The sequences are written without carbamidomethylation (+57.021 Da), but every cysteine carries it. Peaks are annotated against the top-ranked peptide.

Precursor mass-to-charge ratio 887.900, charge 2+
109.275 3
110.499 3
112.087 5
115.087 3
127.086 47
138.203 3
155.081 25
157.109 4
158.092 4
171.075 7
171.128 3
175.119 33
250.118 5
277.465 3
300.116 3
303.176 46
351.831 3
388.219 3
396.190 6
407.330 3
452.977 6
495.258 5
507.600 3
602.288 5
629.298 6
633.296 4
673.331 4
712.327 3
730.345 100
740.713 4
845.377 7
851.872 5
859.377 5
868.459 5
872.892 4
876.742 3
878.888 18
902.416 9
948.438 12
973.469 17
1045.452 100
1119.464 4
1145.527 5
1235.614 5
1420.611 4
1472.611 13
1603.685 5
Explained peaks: 112.087 [imm R-NH3] | 157.109 [y1-H2O] | 158.092 [y1-NH3] | 175.119 [y1] | 303.176 [y2] | 712.327 [b6-H2O] | 730.345 [b6] | 845.377 [y6] | 878.888 [parent-H2O++] | 1045.452 [y8] | 1472.611 [b12]
Interpretation: NEIIEMAETYDYQR
Confidence: toss-up
Not ruled out: nothing close
Measured neutral mass: 1773.785 Da

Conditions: Protease for the digest: trypsin. Spectrometer: Q Exactive.